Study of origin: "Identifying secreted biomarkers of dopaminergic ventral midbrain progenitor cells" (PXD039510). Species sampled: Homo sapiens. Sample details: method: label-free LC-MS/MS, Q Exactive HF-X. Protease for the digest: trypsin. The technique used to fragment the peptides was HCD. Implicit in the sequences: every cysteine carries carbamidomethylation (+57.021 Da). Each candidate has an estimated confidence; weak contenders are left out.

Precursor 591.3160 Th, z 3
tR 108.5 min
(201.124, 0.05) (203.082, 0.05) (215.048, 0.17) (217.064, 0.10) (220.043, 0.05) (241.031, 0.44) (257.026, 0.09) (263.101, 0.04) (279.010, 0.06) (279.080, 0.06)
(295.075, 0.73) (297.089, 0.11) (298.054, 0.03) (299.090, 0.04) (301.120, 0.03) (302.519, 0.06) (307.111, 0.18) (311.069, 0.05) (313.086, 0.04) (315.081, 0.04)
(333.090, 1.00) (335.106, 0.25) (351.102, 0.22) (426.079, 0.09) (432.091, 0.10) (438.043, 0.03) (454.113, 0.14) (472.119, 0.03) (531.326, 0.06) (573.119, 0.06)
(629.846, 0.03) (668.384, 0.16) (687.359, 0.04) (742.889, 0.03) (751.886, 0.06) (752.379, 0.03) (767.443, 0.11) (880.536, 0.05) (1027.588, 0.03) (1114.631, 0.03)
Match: GLVEDSGSFLVHTLAAR
Confidence: probable
Monoisotopic mass: 1770.9264 Da
Share of listed intensity explained: 12%
Bonds covered: 9 of 16
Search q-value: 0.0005
Protein match: Glypican-2 (GPC2, Q8N158)
Location: 87-103
Species: Homo sapiens
Order not shown by the fragments: G1-V3, S6-G7, T13-R17
Peak assignments:
(201.124, 0.05)[unassigned] (203.082, 0.05)[unassigned] (215.048, 0.17)[unassigned] (217.064, 0.10)[unassigned] (220.043, 0.05)[unassigned] (241.031, 0.44)[unassigned] (257.026, 0.09)[unassigned] (263.101, 0.04)[unassigned] (279.010, 0.06)[unassigned] (279.080, 0.06)[unassigned]
(295.075, 0.73)[unassigned] (297.089, 0.11)[unassigned] (298.054, 0.03)[unassigned] (299.090, 0.04)[unassigned] (301.120, 0.03)[unassigned] (302.519, 0.06)[unassigned] (307.111, 0.18)[unassigned] (311.069, 0.05)[unassigned] (313.086, 0.04)[unassigned] (315.081, 0.04)[unassigned]
(333.090, 1.00)[unassigned] (335.106, 0.25)[unassigned] (351.102, 0.22)[unassigned] (426.079, 0.09)[unassigned] (432.091, 0.10)[unassigned] (438.043, 0.03)[unassigned] (454.113, 0.14)[unassigned] (472.119, 0.03)[unassigned] (531.326, 0.06)[y5] (573.119, 0.06)[unassigned]
(629.846, 0.03)[y12^2] (668.384, 0.16)[y6] (687.359, 0.04)[y13^2] (742.889, 0.03)[y14-H2O^2] (751.886, 0.06)[y14^2] (752.379, 0.03)[unassigned] (767.443, 0.11)[y7] (880.536, 0.05)[y8] (1027.588, 0.03)[y9] (1114.631, 0.03)[y10]